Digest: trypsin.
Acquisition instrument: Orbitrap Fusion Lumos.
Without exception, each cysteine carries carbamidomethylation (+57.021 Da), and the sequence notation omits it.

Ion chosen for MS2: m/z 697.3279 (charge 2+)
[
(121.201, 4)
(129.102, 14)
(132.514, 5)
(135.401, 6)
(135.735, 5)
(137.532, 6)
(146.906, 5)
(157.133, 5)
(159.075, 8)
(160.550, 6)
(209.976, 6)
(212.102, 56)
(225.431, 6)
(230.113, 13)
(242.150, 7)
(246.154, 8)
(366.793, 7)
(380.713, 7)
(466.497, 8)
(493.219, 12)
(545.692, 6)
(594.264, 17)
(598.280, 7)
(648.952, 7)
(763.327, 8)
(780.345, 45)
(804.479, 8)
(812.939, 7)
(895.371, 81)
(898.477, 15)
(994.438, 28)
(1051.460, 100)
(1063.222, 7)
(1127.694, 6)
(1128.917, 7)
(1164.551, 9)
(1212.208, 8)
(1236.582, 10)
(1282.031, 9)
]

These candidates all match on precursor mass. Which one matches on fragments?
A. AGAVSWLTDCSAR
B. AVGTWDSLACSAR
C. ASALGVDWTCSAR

Selected: C, ASALGVDWTCSAR. b and y ions that find a matching peak: 2 for A, 2 for B and 10 for C.

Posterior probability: 0.99
Fragment matches: 159.075: b2, 212.102: b3-H2O, 230.113: b3, 242.150: ALG internal, 246.154: y2, 493.219: y4, 594.264: y5, 780.345: y6, 895.371: y7, 994.438: y8, 1051.460: y9, 1164.551: y10